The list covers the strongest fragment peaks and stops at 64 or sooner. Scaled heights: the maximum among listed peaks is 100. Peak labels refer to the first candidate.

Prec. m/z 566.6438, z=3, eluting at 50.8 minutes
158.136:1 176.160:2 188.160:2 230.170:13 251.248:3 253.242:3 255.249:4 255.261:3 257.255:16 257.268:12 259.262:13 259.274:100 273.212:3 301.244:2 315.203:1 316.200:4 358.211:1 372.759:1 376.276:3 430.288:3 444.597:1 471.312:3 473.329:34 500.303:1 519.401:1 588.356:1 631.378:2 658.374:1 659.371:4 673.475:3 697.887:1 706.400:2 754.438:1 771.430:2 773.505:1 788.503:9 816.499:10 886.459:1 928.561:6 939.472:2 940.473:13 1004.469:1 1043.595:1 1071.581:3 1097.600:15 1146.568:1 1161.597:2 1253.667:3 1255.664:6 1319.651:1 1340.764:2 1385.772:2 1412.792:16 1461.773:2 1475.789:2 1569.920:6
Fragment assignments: y1+ = 376.276 | y2+ = 473.329 | y3+ = 588.356 | b4+ = 816.499 | b7-CH4SO+ = 1161.597 | a3+ = 673.475 | a4+ = 788.503 | whole tag = 230.170
Match: [TMT6plex]-GGK[TMT6plex]DM[Oxidation]M[Oxidation]DPK[TMT6plex]
Match probability: 0.90
Modified residues: a TMT 6/10/11-plex tag on the N-terminus, a TMT 6/10/11-plex tag on K3, oxidation on M5, oxidation on M6 and a TMT 6/10/11-plex tag on K9
Chemical formula: C63[13C]12H127N14[15N]3O22S2
Monoisotopic mass: 1696.9097 Da
Intensity explained: 21%
Backbone bonds with an ion: 4 of 8
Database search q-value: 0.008
Source protein: Uncharacterized protein (MGAL_10B055462, A0A8B6GZE3)
Residues: 343-351

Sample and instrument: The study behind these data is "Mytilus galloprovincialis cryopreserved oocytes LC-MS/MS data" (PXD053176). Biological source: Mytilus galloprovincialis. Sample conditions: material: oocytes; multiplexed conditions: seawater control, DMSO 1.5 M, ethylene glycol 1.5 M, each cryoprotectant with flash freezing or monitored slow freezing; fraction: 4. Proteolysis was carried out with trypsin. Acquisition instrument: LTQ Orbitrap Elite.